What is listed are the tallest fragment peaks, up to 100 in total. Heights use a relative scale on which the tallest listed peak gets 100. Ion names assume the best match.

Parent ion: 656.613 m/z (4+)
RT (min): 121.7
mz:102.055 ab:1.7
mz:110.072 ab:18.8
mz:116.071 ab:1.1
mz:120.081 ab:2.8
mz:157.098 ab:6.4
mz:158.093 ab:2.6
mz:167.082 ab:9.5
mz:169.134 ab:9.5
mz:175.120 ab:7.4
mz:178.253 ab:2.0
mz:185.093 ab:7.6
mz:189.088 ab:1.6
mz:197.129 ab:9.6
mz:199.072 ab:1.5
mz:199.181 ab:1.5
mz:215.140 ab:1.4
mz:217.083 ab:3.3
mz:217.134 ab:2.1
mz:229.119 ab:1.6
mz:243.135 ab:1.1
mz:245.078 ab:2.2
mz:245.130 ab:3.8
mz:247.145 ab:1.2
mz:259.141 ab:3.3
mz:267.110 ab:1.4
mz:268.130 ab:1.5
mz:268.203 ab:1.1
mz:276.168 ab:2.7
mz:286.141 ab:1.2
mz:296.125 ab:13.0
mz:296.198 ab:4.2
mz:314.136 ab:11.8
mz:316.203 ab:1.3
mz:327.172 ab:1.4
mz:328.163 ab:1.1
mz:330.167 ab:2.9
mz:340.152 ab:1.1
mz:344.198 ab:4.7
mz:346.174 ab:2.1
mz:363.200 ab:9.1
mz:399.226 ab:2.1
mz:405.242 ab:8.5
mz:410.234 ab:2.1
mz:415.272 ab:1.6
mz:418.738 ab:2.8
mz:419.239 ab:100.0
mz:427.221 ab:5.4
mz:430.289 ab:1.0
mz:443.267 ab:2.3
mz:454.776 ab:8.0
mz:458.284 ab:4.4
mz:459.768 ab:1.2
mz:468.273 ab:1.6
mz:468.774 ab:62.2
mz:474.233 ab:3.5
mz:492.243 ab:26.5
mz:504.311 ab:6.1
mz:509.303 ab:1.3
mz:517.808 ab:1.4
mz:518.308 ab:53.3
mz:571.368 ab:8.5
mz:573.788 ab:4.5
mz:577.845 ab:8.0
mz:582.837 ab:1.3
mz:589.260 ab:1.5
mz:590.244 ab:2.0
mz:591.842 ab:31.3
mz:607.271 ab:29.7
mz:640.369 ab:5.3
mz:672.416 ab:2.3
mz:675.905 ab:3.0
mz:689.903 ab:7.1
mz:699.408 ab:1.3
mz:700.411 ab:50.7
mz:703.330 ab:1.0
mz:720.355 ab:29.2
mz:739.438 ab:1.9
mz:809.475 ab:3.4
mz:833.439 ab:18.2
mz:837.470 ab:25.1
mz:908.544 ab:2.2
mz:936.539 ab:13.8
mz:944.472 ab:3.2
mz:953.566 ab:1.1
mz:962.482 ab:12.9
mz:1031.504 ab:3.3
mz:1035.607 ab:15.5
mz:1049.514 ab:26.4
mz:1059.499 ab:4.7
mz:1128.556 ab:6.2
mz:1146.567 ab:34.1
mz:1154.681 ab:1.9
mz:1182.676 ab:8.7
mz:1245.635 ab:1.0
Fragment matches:
| m/z | ion |
|---|---|
| 175.120 | y1 +R |
| 276.168 | y2 +T |
| 363.200 | y3 +S |
| 492.243 | y4 +E |
| 607.271 | y5 +D |
| 720.355 | y6 +L |
| 833.439 | y7 +L |
| 962.482 | y8 +E |
| 1049.514 | y9 +S |
| 1146.567 | y10 +P |
| 573.788 | y10++ |
| 1245.635 | y11 +V |
| 458.284 | b2 +(tmt)-DL |
| 571.368 | b3 +L |
| 700.411 | b4 +E |
| 837.470 | b5 +H |
| 419.239 | b5++ |
| 936.539 | b6 +V |
| 468.774 | b6++ |
| 1035.607 | b7 +V |
| 518.308 | b7++ |
| 1182.676 | b8 +F |
| 591.842 | b8++ |
| 640.369 | b9++ +P |
| 689.903 | b10++ +V |
| 739.438 | b11++ +V |
| 158.093 | y1-NH3 |
| 259.141 | y2-NH3 |
| 346.174 | y3-NH3 |
| 474.233 | y4-H2O |
| 589.260 | y5-H2O |
| 590.244 | y5-NH3 |
| 703.330 | y6-NH3 |
| 944.472 | y8-H2O |
| 1031.504 | y9-H2O |
| 1128.556 | y10-H2O |
| 410.234 | b5-H2O++ |
| 459.768 | b6-H2O++ |
| 509.303 | b7-H2O++ |
| 582.837 | b8-H2O++ |
| 430.289 | a2 |
| 672.416 | a4 |
| 809.475 | a5 |
| 908.544 | a6 |
| 1154.681 | a8 |
| 157.098 | internal PS-CO |
| 167.082 | internal PS-H2O |
| 169.134 | internal PV-CO |
| 185.093 | internal PS |
| 189.088 | internal ST |
| 197.129 | internal PV |
| 199.072 | internal SE-H2O |
| 215.140 | internal LE-CO |
| 217.083 | internal SE |
| 217.134 | internal FP-CO |
| 229.119 | internal LD |
| 243.135 | internal LE |
| 245.078 | internal DE |
| 245.130 | internal FP |
| 247.145 | internal VF |
| 267.110 | internal EH |
| 296.125 | internal PSE-H2O |
| 296.198 | internal PVV |
| 314.136 | internal PSE |
| 330.167 | internal SEL |
| 344.198 | internal VFP |
| 427.221 | internal PSEL |
| 443.267 | internal VVFP |
| 102.055 | E immonium |
| 110.072 | H immonium |
| 120.081 | F immonium |
Best match: (tmt)-DLLEHVVFPVVPSELLDESTR
Confidence: very strong, 99%
Other candidates: none close
Mods: a TMT 6/10/11-plex tag on the N-terminus
Formula: C116[13C]4H192N27[15N]O37
Calculated mass: 2622.4108 Da
Share of listed intensity explained: 92%
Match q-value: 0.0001
Protein: S-adenosylmethionine synthase (metK, B8FSB9)
Location: 213-233
Protein's organism: Desulfitobacterium hafniense
Measured neutral mass: 2622.423 Da
Order not shown by the fragments: D1-L2

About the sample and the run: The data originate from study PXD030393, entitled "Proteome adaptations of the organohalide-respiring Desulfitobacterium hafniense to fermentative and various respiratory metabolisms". Source organism: Desulfitobacterium hafniense DCB-2. The sample: strain: DCB-2; material: cells; extract: OFF-Gel peptide fraction; fraction: 01. The digesting enzyme was trypsin. Note that the data were acquired on Orbitrap Fusion Lumos with HCD fragmentation.